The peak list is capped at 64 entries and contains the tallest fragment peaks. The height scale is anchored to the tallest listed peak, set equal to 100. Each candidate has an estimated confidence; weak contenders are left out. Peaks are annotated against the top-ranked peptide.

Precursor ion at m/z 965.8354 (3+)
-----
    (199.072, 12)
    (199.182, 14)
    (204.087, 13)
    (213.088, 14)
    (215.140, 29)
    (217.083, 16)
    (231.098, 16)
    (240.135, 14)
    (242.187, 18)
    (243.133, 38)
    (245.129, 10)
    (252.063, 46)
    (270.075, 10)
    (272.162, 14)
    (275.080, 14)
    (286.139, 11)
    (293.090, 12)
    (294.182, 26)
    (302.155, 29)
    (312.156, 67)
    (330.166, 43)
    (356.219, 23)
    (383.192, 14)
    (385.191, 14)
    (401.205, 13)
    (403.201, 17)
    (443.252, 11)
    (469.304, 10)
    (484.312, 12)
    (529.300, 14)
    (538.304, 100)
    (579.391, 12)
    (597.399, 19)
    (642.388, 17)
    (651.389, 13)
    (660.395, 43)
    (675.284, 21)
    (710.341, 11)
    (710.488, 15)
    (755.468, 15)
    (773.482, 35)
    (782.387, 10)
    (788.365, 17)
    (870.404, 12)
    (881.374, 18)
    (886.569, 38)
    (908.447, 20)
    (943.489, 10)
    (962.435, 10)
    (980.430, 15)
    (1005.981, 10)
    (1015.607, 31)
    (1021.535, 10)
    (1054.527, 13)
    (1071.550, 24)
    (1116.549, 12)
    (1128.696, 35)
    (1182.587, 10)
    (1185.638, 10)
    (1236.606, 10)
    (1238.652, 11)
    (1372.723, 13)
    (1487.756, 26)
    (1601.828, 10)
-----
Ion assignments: -
Likeliest peptide: no peptide assigned
Neutral mass: 2894.484 Da

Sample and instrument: For digestion, trypsin was used. Mass spectrometer used: Q Exactive HF.